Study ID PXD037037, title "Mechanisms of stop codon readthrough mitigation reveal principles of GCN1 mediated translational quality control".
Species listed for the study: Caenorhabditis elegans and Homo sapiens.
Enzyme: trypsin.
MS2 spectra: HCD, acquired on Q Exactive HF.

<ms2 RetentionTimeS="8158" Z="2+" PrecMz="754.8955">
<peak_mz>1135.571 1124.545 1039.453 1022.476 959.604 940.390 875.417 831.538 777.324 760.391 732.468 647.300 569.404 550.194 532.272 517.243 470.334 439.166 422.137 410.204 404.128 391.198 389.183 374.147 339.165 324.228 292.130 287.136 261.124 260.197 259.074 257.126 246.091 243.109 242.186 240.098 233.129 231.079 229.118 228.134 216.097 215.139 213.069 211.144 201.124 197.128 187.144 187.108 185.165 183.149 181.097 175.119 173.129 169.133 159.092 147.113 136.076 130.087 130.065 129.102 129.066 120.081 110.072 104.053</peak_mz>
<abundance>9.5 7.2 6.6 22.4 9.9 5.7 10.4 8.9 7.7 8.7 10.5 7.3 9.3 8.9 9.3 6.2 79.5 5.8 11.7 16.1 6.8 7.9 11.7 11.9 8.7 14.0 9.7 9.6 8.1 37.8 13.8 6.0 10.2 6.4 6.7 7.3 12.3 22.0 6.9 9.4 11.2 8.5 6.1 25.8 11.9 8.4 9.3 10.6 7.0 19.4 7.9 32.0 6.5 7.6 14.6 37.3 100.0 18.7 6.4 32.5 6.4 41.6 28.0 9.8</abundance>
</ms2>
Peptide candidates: not identified
Observed mass: 1507.776 Da